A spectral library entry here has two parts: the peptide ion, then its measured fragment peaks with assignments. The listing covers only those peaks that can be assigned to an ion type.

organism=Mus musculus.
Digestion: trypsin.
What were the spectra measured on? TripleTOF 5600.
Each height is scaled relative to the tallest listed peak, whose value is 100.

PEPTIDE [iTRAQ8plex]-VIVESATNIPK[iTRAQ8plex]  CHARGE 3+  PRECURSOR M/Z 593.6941
216.100 5 int TN
229.118 5 int VE
305.213 24 whole tag
376.284 10 a1
404.281 73 b1
451.317 57 y1
489.374 6 a2
517.360 68 b2
548.370 100 y2
616.431 35 b3
745.478 19 b4
814.496 19 b5-H2O
832.505 15 b5
903.534 8 b6
1004.597 7 b7
1100.632 6 b8-H2O
1118.636 12 b8
Estimated probability: 99%